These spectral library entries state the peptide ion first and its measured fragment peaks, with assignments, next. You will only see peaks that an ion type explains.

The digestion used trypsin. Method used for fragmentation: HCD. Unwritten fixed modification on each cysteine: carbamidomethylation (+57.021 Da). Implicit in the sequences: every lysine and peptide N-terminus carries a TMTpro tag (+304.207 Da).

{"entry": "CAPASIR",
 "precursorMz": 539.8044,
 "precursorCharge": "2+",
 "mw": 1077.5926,
 "m_z": [175.119,536.283,526.299,791.404,465.246,543.325,704.372,614.363,158.093,773.394,256.129,508.288,238.119,597.336,358.209,271.177,288.203,763.409,676.377],
 "y": [1.000,0.653,0.376,0.326,0.305,0.265,0.248,0.235,0.189,0.182,0.176,0.141,0.138,0.125,0.121,0.114,0.098,0.087,0.085],
 "label": ["y1+","b2+","y5-NH3+","b5+","b1+","y5+","b4+","y6+","y1-NH3+","b5-H2O+","int. PAS","a2+","int. PAS-H2O","y6-NH3+","y3-NH3+","y2-NH3+","y2+","a5+","a4+"]}
Estimated confidence: almost certain